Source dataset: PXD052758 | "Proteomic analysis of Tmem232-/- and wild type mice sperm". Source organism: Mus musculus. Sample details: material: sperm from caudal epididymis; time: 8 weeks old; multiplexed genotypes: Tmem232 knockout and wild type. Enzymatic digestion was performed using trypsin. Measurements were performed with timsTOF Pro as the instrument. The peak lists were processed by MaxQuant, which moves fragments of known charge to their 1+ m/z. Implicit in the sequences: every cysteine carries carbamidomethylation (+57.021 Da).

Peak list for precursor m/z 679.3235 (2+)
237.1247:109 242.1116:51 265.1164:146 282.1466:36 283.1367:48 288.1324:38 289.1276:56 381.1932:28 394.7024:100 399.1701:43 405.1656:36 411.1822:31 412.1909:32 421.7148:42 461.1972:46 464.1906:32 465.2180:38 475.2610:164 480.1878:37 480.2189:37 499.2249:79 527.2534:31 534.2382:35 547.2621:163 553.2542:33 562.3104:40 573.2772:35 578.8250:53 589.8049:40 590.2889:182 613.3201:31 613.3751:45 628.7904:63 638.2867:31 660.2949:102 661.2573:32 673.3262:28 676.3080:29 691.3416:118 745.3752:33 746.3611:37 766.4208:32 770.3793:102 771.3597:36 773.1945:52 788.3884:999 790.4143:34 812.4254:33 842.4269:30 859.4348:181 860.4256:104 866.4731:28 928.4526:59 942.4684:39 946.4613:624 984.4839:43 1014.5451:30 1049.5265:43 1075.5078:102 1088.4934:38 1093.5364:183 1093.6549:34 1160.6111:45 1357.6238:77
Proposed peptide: TYFSAPTN(deam)GRDK (confidence 99%)
Mods: deamidation on N8
Formula: C59H88N16O21
Bond coverage: 8 of 11
Observed mass: 1356.632 Da
What each peak is: a2 (237.1247) | b2 (265.1164) | y7++ (394.7024) | b3 (412.1909) | y9-NH3++ (465.2180) | y4 (475.2610) | b4 (499.2249) | y10++ (547.2621) | y5 (590.2889) | y11++ (628.7904) | y6-H2O (673.3262) | y6 (691.3416) | y7-H2O (770.3793) | y7-NH3 (771.3597) | y7 (788.3884) | y8 (859.4348) | y9-H2O (928.4526) | y9 (946.4613) | y10-H2O (1075.5078) | y10 (1093.5364)